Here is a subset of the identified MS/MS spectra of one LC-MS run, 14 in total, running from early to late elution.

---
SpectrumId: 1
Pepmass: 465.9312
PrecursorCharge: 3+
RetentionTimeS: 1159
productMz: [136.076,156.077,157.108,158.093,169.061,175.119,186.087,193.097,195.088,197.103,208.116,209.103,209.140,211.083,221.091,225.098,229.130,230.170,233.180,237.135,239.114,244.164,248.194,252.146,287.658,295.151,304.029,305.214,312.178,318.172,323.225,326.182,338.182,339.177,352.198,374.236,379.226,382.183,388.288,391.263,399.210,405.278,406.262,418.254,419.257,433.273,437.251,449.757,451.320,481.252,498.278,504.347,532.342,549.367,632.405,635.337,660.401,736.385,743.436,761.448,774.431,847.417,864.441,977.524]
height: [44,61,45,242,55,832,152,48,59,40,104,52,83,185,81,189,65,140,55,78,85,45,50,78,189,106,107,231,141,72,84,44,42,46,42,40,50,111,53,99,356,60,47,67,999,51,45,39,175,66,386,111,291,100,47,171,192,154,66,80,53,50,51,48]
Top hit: (+304.21)-NLQTHVSHR, probability 0.99
Elemental formula: C53[13C]7H99N19[15N]2O17
Precursor mass error: +1.0 ppm
Intensity explained: 69%
Cleavages seen: 8 of 8
Stretches of unproven order: none
Peaks accounted for:
419.26 → b1
175.12 → y1
498.28 → y4
399.21 → y3
532.34 → b2
158.09 → y1-NH3
305.21 → whole tag
660.40 → b3
225.10 → internal-SH
635.34 → y5
736.39 → y6
312.18 → y2
382.18 → y3-NH3
504.35 → a2
295.15 → y2-NH3
391.26 → a1
239.11 → internal-TH
209.14 → internal-HV-CO
761.45 → b4
237.14 → internal-HV
318.17 → y5²⁺
743.44 → b4-H2O
481.25 → y4-NH3
864.44 → y7
847.42 → y7-NH3
977.52 → y8
632.41 → a3
157.11 → y1-H2O
338.18 → internal-THV
197.10 → internal-SH-CO
449.76 → b5²⁺

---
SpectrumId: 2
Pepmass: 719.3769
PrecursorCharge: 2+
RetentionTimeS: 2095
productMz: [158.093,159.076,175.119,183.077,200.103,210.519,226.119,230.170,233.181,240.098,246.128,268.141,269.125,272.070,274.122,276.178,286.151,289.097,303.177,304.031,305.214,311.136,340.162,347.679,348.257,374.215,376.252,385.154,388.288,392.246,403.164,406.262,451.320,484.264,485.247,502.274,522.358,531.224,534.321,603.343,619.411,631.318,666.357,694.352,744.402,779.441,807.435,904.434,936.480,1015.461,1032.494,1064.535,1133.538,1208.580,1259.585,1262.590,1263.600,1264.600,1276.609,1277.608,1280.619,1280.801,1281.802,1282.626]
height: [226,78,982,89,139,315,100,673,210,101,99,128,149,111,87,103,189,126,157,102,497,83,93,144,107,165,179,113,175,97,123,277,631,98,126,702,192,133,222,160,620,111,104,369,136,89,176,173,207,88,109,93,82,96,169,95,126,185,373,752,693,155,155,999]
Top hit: (+304.21)-TQC(+57.02)LEQAQR, probability 0.99
Elemental formula: C52[13C]7H101N17[15N]2O20S
Precursor mass error: +1.8 ppm
Intensity explained: 39%
Cleavages seen: 8 of 8
Stretches of unproven order: none
Peaks accounted for:
175.12 → y1
502.27 → y4
305.21 → whole tag
694.35 → b3
406.26 → b1
158.09 → y1-NH3
534.32 → b2
936.48 → b5
286.15 → y2-NH3
807.44 → b4
904.43 → y7
374.22 → y3
303.18 → y2
744.40 → y6
531.22 → internal-QC(+57.02)LE
485.25 → y4-NH3
403.16 → internal-C(+57.02)LE
385.15 → internal-C(+57.02)LE-H2O
631.32 → y5
1032.49 → y8
666.36 → a3
484.26 → y4-H2O
1064.54 → b6
779.44 → a4
1015.46 → y8-NH3

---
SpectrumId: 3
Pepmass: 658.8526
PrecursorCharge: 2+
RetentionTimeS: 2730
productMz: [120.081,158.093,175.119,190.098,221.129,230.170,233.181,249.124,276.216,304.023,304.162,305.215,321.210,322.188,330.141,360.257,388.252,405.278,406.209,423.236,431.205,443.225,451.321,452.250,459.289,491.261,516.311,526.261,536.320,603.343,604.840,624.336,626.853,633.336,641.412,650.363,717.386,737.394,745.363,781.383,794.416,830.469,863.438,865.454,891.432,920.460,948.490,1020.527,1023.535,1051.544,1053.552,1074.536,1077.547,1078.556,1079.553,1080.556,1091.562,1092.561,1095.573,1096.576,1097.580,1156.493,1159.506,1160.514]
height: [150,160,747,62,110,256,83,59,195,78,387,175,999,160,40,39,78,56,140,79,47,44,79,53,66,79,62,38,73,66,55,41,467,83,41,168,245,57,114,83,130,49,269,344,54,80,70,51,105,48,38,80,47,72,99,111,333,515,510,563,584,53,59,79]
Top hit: (+304.21)-M(+15.99)AGSNITFR, probability 0.99
Elemental formula: C50[13C]7H94N14[15N]2O17S
Precursor mass error: +2.1 ppm
Intensity explained: 35%
Cleavages seen: 8 of 8
Stretches of unproven order: none
Peaks accounted for:
175.12 → y1
626.85 → prec-CH4SO²⁺
865.45 → y8
717.39 → b5-CH4SO
305.22 → whole tag
650.36 → y5
322.19 → y2
158.09 → y1-NH3
120.08 → immonium F
406.21 → y3-NH3
794.42 → y7
633.34 → y5-NH3
781.38 → b5
423.24 → y3
536.32 → y4
603.34 → b4-CH4SO
459.29 → b2-CH4SO
516.31 → b3-CH4SO
737.39 → y6
452.25 → b1
830.47 → b6-CH4SO
330.14 → internal-AGSN

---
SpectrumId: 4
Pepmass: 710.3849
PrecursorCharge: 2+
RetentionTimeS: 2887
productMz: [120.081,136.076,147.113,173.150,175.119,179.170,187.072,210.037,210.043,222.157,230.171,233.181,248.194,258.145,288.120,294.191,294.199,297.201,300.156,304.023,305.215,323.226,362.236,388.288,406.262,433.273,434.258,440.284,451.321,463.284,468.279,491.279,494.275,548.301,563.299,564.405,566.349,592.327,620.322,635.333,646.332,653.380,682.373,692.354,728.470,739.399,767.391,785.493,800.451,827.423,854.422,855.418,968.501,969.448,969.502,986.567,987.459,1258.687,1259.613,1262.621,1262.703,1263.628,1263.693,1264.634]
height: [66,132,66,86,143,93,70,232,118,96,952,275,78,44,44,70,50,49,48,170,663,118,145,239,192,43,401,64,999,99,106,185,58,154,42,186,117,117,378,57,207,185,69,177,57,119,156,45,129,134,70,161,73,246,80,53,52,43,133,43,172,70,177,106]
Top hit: (+304.21)-GEEFSDK(+304.21), probability 0.99
Elemental formula: C50[13C]14H100N10[15N]4O21
Precursor mass error: +1.0 ppm
Intensity explained: 37%
Cleavages seen: 6 of 6
Stretches of unproven order: none
Peaks accounted for:
451.32 → y1
305.22 → whole tag
620.32 → b3
969.45 → b6
653.38 → y3
491.28 → b2
767.39 → b4
362.24 → b1
800.45 → y4
739.40 → a4
592.33 → a3
566.35 → y2
463.28 → a2
854.42 → b5
120.08 → immonium F
Probable co-eluting peptide: (+304.21)-ENSGYLK(+304.21) [z=2] - b2 548.30, y2 564.41, b3 635.33, b4 692.35, b5 855.42, b6 968.50

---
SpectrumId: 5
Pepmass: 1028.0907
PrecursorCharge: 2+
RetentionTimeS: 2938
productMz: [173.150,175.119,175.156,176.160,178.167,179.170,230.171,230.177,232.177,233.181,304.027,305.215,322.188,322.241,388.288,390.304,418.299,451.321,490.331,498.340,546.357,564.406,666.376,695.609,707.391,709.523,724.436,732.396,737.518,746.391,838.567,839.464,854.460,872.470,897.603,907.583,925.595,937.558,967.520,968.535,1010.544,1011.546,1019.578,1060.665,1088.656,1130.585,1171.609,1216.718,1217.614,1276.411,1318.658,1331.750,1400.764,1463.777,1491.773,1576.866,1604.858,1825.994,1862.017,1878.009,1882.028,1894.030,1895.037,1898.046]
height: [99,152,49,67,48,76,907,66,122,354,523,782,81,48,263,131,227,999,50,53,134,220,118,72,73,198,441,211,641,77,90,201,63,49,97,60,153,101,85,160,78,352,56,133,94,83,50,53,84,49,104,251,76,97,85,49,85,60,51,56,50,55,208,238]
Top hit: (+304.21)-K(+304.21)TSYQDC(+57.02)IK(+304.21), probability 0.99
Elemental formula: C72[13C]21H154N16[15N]6O26S
Precursor mass error: +0.8 ppm
Intensity explained: 49%
Cleavages seen: 8 of 8
Stretches of unproven order: none
Peaks accounted for:
451.32 → y1
305.22 → whole tag
737.52 → b1
724.44 → y3
1331.75 → b6
564.41 → y2
839.46 → y4
709.52 → a1
925.60 → b3
1060.67 → a4
666.38 → b6²⁺
1318.66 → y8
1463.78 → a7
897.60 → a3
1088.66 → b4
838.57 → b2
967.52 → y5
1491.77 → b7
1604.86 → b8
1217.61 → y7
1130.59 → y6
746.39 → b7²⁺
907.58 → b3-H2O
1019.58 → prec-NH3²⁺
1216.72 → b5
1576.87 → a8

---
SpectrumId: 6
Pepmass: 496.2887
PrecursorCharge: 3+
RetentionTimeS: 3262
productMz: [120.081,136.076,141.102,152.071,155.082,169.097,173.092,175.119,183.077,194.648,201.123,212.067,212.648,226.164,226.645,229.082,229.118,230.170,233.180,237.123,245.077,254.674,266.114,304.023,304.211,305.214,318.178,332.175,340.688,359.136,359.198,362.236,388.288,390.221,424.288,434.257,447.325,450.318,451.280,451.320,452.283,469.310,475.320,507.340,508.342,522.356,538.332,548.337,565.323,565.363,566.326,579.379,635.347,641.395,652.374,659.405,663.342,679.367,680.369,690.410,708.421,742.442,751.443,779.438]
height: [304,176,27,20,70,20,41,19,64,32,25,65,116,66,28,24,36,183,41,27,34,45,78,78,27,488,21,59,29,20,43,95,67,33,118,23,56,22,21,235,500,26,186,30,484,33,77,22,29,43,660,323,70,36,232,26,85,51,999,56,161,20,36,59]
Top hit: (+304.21)-FNNVEAGK(+304.21), probability 0.99
Elemental formula: C54[13C]14H109N13[15N]4O19
Precursor mass error: +0.4 ppm
Intensity explained: 69%
Cleavages seen: 7 of 7
Stretches of unproven order: none
Peaks accounted for:
680.37 → b3
566.33 → b2
452.28 → b1
305.21 → whole tag
508.34 → y2
579.38 → y3
120.08 → immonium F
451.32 → y1
652.37 → a3
708.42 → y4
424.29 → a1
663.34 → b3-NH3
538.33 → a2
226.16 → y1²⁺
779.44 → b4
690.41 → y4-H2O
254.67 → y2²⁺
229.12 → internal-VE
751.44 → a4
201.12 → internal-VE-CO

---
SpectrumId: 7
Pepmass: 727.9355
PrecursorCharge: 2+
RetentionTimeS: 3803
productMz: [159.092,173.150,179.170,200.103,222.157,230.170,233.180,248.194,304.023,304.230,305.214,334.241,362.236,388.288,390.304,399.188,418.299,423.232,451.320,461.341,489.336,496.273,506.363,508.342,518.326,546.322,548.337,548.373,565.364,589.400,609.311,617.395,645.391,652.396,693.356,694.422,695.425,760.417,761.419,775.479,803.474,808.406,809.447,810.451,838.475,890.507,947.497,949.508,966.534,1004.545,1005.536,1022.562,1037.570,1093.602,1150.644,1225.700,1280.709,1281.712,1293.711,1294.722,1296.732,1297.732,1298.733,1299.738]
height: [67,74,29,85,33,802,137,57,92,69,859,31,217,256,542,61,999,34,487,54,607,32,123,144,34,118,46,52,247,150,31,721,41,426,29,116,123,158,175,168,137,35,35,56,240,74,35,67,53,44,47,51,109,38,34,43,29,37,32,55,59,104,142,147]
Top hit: (+304.21)-LAQWSNK(+304.21), probability 0.99
Elemental formula: C54[13C]14H109N13[15N]4O17
Precursor mass error: +1.8 ppm
Intensity explained: 60%
Cleavages seen: 6 of 6
Stretches of unproven order: none
Peaks accounted for:
418.30 → b1
305.21 → whole tag
617.40 → b3
489.34 → b2
390.30 → a1
451.32 → y1
652.40 → y3
565.36 → y2
838.48 → y4
775.48 → a4
589.40 → a3
803.47 → b4
1037.57 → y6
200.10 → internal-AQ
890.51 → b5
949.51 → y5-NH3
159.09 → immonium W
461.34 → a2
966.53 → y5
548.34 → y2-NH3
1004.55 → b6
Probable co-eluting peptide: (+304.21)-GPSVDWGK(+304.21) [z=2] - y2 508.34, b3 546.32, b4 645.39, y3 694.42, b5 760.42, y4 809.45

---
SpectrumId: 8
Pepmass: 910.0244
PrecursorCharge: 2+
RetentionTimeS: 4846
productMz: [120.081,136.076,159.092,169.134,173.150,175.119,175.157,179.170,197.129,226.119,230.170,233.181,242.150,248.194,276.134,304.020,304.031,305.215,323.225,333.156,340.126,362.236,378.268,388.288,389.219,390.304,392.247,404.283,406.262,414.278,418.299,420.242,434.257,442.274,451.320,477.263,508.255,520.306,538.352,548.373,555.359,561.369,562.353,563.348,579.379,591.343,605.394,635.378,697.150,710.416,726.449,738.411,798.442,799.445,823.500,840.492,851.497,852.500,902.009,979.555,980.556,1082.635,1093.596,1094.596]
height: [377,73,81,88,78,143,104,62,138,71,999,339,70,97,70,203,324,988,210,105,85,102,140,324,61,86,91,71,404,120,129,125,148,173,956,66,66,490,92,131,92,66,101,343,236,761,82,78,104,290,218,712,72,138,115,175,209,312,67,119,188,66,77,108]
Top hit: (+304.21)-TNAFLQNFQK(+304.21), probability 0.99
Elemental formula: C71[13C]14H133N17[15N]4O22
Precursor mass error: +3.2 ppm
Intensity explained: 54%
Cleavages seen: 9 of 9
Stretches of unproven order: none
Peaks accounted for:
305.22 → whole tag
451.32 → y1
591.34 → b3
738.41 → b4
520.31 → b2
406.26 → b1
120.08 → immonium F
563.35 → a3
710.42 → a4
579.38 → y2
726.45 → y3
851.50 → b5
840.49 → y4
378.27 → a1
979.56 → b6
823.50 → a5
333.16 → internal-NAF
562.35 → y2-NH3
1093.60 → b7
276.13 → internal-FQ
242.15 → internal-LQ
561.37 → y2-H2O
389.22 → internal-FLQ

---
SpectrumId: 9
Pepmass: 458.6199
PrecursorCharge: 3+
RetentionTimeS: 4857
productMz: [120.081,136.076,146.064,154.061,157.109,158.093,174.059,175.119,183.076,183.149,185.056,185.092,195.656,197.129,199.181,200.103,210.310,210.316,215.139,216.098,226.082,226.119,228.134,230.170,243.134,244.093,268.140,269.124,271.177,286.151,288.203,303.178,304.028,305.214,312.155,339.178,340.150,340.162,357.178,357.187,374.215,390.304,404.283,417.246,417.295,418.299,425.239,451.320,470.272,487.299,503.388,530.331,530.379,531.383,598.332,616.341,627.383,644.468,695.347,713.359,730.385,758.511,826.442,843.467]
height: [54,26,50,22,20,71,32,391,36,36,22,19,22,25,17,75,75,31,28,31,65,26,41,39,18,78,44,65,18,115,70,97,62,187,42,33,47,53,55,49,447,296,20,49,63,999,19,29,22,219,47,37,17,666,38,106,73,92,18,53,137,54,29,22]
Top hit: (+304.21)-IILNELAQR, probability 0.99
Elemental formula: C55[13C]7H109N15[15N]2O17
Precursor mass error: +1.1 ppm
Intensity explained: 78%
Cleavages seen: 8 of 8
Stretches of unproven order: none
Peaks accounted for:
418.30 → b1
531.38 → b2
374.22 → y3
175.12 → y1
390.30 → a1
487.30 → y4
305.21 → whole tag
730.39 → y6
286.15 → y2-NH3
616.34 → y5
303.18 → y2
644.47 → b3
244.09 → internal-NE
200.10 → internal-AQ
158.09 → y1-NH3
226.08 → internal-NE-H2O
357.18 → internal-LNE
758.51 → b4
713.36 → y6-NH3
357.19 → y3-NH3
503.39 → a2
228.13 → internal-LN
598.33 → y5-H2O
216.10 → internal-NE-CO
826.44 → y7-NH3
215.14 → internal-EL-CO
470.27 → y4-NH3
843.47 → y7
157.11 → y1-H2O
243.13 → internal-EL

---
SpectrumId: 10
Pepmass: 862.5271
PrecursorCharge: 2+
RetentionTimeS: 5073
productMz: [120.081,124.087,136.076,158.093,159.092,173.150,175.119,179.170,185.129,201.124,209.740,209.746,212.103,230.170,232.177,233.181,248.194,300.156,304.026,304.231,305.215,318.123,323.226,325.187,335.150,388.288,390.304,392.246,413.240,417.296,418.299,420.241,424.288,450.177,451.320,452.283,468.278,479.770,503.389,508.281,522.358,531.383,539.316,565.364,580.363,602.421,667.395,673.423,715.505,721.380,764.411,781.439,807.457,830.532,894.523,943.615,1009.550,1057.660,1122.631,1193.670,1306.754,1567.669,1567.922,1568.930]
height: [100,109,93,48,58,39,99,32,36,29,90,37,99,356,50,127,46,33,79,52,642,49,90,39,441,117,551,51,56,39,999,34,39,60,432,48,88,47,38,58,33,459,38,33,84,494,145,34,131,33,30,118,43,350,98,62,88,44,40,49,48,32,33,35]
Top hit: (+304.21)-IIAIDINSEK(+304.21), probability 0.99
Elemental formula: C65[13C]14H136N14[15N]4O23
Precursor mass error: +1.1 ppm
Intensity explained: 62%
Cleavages seen: 9 of 9
Stretches of unproven order: none
Peaks accounted for:
418.30 → b1
305.22 → whole tag
390.30 → a1
602.42 → b3
531.38 → b2
451.32 → y1
830.53 → b5
667.40 → y3
715.51 → b4
781.44 → y4
894.52 → y5
1009.55 → y6
580.36 → y2
943.62 → b6
413.24 → internal-IAID
1193.67 → y8
1306.75 → y9
1057.66 → b7
1122.63 → y7
503.39 → a2
185.13 → internal-IA
300.16 → internal-AID
764.41 → y4-NH3

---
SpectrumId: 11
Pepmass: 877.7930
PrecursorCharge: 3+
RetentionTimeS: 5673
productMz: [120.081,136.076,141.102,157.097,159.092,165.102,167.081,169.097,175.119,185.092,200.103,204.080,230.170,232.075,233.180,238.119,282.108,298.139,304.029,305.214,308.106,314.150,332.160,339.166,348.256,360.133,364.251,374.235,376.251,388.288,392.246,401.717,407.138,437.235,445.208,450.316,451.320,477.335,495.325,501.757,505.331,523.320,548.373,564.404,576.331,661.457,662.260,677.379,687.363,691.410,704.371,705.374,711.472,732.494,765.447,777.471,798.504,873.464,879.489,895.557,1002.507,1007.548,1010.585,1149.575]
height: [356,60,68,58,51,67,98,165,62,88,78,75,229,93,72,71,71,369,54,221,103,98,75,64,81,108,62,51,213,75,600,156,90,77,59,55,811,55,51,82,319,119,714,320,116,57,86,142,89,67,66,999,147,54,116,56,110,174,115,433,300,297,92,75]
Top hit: (+304.21)-SPSEPAEFC(+57.02)AQLDPSFIK(+304.21), probability 0.99
Elemental formula: C106[13C]14H185N23[15N]4O36S
Precursor mass error: +0.9 ppm
Intensity explained: 63%
Cleavages seen: 12 of 17
Stretches of unproven order: P2-S3, P5-A6, C9-L12
Peaks accounted for:
705.37 → b4
451.32 → y1
392.25 → b1
895.56 → y5
298.14 → internal-EPA
120.08 → immonium F
564.40 → y2
1002.51 → b7
305.21 → whole tag
873.46 → b6
169.10 → internal-PA
711.47 → y3
677.38 → a4
576.33 → b3
798.50 → y4
360.13 → internal-C(+57.02)AQ
308.11 → internal-FC(+57.02)
167.08 → internal-PS-H2O
314.15 → internal-PSF-H2O
232.08 → internal-C(+57.02)A
1010.59 → y6
687.36 → b4-H2O
185.09 → internal-PS
200.10 → internal-AQ
332.16 → internal-PSF
204.08 → internal-C(+57.02)A-CO
1149.58 → b8
141.10 → internal-PA-CO
364.25 → a1
445.21 → internal-PAEF
157.10 → internal-PS-CO
Probable co-eluting peptide: (+304.21)-SLPYNQPGTC(+57.02)YTLVALPK(+304.21) [z=3] - b2 505.33, y2 548.37, y3 661.46, y4 732.49, b4 765.45, b5 879.49, b6 1007.55

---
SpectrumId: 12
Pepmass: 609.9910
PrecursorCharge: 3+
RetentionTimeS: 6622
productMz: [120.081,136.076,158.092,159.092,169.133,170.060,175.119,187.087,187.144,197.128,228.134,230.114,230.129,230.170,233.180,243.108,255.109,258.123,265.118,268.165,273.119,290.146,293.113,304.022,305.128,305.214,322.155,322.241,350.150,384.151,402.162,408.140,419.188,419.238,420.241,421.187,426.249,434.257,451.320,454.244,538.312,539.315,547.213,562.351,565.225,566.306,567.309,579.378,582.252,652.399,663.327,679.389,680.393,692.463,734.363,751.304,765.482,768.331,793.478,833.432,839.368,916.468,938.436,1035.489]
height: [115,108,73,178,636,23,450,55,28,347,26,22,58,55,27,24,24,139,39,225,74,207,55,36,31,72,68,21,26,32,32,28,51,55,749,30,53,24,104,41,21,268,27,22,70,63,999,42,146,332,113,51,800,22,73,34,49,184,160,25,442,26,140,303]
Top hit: (+304.21)-DFLIPVAWYEDR, probability 0.99
Elemental formula: C81[13C]7H127N17[15N]2O23
Precursor mass error: -0.9 ppm
Intensity explained: 87%
Cleavages seen: 11 of 11
Stretches of unproven order: none
Peaks accounted for:
567.31 → b2
680.39 → b3
420.24 → b1
169.13 → internal-PV-CO
175.12 → y1
839.37 → y6
197.13 → internal-PV
652.40 → a3
1035.49 → y8
539.32 → a2
268.17 → internal-PVA
290.15 → y2
768.33 → y5
159.09 → immonium W
793.48 → b4
582.25 → y4
938.44 → y7
258.12 → internal-AW
120.08 → immonium F
136.08 → immonium Y
273.12 → y2-NH3
158.09 → y1-NH3
305.21 → whole tag
565.23 → y4-NH3
322.16 → internal-WY-CO
230.13 → internal-AW-CO
293.11 → internal-YE
419.19 → y3
765.48 → a4
454.24 → internal-PVAW
265.12 → internal-YE-CO
751.30 → y5-NH3
402.16 → y3-NH3
421.19 → internal-AWY
408.14 → internal-YED
350.15 → internal-WY

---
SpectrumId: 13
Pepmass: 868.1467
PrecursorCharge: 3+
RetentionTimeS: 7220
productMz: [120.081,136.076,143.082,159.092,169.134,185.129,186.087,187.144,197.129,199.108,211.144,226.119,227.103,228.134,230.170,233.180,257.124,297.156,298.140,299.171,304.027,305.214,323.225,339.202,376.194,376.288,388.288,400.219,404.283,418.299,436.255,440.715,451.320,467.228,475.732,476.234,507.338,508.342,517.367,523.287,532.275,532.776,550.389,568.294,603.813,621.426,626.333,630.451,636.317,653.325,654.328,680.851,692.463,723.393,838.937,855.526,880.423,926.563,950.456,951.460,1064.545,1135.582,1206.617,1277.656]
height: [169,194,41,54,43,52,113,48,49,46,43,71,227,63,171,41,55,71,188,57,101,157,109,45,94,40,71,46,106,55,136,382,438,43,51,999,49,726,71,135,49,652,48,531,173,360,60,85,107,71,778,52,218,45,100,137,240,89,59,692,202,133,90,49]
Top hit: (+304.21)-MSMPEALAAATINAAYALGK(+304.21), probability 0.99
Elemental formula: C103[13C]14H194N24[15N]4O33S2
Precursor mass error: +1.0 ppm
Intensity explained: 55%
Cleavages seen: 15 of 19
Stretches of unproven order: P4-E5, T11-A14
Peaks accounted for:
654.33 → b3
508.34 → y2
951.46 → b6
451.32 → y1
621.43 → y3
880.42 → b5
227.10 → internal-PE
692.46 → y4
1064.55 → b7
136.08 → immonium Y
298.14 → internal-PEA
305.21 → whole tag
855.53 → y5
436.26 → b1
523.29 → b2
1135.58 → b8
186.09 → internal-NA
636.32 → b3-H2O
1206.62 → b9
926.56 → y6
228.13 → internal-IN
626.33 → a3
299.17 → internal-INA
257.12 → internal-NAA
185.13 → internal-AL
1277.66 → b10
400.22 → internal-ATIN
199.11 → internal-PE-CO
143.08 → internal-AA

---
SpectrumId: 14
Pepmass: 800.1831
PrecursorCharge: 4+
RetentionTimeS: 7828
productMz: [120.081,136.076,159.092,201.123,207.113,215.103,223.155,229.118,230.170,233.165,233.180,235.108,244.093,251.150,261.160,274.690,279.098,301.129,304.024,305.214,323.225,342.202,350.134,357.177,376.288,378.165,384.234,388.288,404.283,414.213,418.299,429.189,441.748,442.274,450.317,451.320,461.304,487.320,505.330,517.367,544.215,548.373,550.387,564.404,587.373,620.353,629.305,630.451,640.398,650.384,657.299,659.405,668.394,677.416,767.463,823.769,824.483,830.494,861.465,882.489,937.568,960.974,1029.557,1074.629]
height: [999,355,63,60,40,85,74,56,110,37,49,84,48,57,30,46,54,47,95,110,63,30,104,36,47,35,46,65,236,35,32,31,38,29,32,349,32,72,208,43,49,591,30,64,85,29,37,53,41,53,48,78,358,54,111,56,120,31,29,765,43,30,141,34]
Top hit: (+304.21)-VTYVDFLAYDILDQYHIFEPK(+304.21), probability 0.99
Elemental formula: C141[13C]14H227N27[15N]4O41
Precursor mass error: +1.6 ppm
Intensity explained: 83%
Cleavages seen: 12 of 20
Stretches of unproven order: L7-Y15
Peaks accounted for:
120.08 → immonium F
882.49 → b5
548.37 → y2
668.39 → b3
136.08 → immonium Y
451.32 → y1
404.28 → b1
505.33 → b2
1029.56 → b6
824.48 → y4
767.46 → b4
305.21 → whole tag
350.13 → internal-AYD
215.10 → internal-VD
235.11 → internal-AY
659.41 → y3-H2O
223.16 → internal-HI-CO
487.32 → b2-H2O
201.12 → internal-DI-CO
251.15 → internal-HI
229.12 → internal-DI
279.10 → internal-YD
677.42 → y3
650.38 → b3-H2O
544.22 → internal-DQYH
244.09 → internal-DQ
376.29 → a1
301.13 → internal-YH
274.69 → y2²⁺
937.57 → y5
640.40 → a3
207.11 → internal-AY-CO
233.17 → internal-FL-CO
357.18 → internal-LDQ
378.17 → internal-YVD
414.21 → internal-YHI
1074.63 → y6
429.19 → internal-QYH
261.16 → internal-FL
342.20 → internal-DIL

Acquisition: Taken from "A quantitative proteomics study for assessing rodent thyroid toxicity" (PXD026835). Taxon: Rattus norvegicus. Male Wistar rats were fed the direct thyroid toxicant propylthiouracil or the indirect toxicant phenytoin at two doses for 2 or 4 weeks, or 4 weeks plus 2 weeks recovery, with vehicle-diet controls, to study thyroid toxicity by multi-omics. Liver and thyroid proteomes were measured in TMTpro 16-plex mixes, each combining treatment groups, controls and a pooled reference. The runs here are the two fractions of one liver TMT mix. The digestion used trypsin. Fragment spectra were generated by HCD and measured on Q Exactive HF.